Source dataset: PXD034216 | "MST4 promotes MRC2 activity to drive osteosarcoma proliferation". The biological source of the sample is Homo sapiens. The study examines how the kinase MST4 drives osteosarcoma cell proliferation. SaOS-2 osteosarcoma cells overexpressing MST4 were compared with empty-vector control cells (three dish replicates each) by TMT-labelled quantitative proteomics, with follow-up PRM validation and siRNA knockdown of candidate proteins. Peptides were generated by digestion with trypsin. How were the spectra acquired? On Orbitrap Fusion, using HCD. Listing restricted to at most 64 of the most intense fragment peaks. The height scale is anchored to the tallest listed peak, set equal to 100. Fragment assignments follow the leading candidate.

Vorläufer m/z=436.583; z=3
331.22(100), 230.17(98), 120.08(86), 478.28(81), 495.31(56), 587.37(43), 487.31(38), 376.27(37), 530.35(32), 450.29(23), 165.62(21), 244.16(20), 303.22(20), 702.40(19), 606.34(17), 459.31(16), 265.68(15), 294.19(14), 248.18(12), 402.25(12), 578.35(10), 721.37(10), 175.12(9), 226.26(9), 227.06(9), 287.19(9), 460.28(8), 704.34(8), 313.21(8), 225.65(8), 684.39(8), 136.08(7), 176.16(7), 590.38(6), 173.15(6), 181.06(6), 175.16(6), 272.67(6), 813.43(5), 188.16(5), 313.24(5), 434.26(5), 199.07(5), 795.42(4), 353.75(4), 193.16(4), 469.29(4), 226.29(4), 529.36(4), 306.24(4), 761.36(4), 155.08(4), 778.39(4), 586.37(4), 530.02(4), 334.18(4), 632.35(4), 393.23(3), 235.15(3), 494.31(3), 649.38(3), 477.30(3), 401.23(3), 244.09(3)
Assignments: y1 +K(tmt) = 376.27, y2 +T(-h2o) = 459.31, y3 +A = 530.35, y3²⁺ = 265.68, y4 +G = 587.37, y4²⁺ = 294.19, y5 +D = 702.40, b1 +(tmt)-T = 331.22, b2 +F = 478.28, b3 +Q = 606.34, b4 +D = 721.37, b5 +G = 778.39, y5-H2O = 684.39, y6-NH3 = 813.43, b2-H2O = 460.28, b4-NH3 = 704.34, b5-NH3 = 761.36, a1 = 303.22, a2 = 450.29, a3 = 578.35, internal AT(-h2o) = 155.08, internal QD = 244.09, immonium F = 120.08, cleaved tag = 230.17
Interpretation: (tmt)-TFQDGAT(-h2o)K(tmt) (0.90)
Intensity explained: 66%
Backbone bonds with an ion: 7 of 7
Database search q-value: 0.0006
Measured neutral mass: 1306.727 Da